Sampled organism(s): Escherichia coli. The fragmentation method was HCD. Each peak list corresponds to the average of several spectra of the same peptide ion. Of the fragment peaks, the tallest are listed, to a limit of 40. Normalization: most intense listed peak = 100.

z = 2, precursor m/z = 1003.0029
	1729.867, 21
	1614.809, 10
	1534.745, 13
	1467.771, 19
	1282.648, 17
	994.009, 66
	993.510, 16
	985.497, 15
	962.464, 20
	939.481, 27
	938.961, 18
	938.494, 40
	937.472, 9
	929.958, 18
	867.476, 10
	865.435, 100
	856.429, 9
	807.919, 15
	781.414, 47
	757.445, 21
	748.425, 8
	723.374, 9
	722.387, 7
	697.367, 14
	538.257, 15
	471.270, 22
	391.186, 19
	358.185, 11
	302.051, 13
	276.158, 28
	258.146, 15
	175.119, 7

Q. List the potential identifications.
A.
  NSRIPEGLAGGTEGKFN[+0.9840]EK, probability 99%

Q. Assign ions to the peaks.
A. 258.146 = y2-H2O, 276.158 = y2, 358.185 = b3, 391.186 = y3, 471.270 = b4, 538.257 = y4, 697.367 = b6, 723.374 = y6, 807.919 = b16++, 856.429 = b17-H2O++, 865.435 = b17++, 867.476 = b8, 929.958 = b18++, 937.472 = y18-NH3++, 994.009 = precursor-H2O++, 1282.648 = b13, 1467.771 = b15, 1534.745 = y15, 1729.867 = b17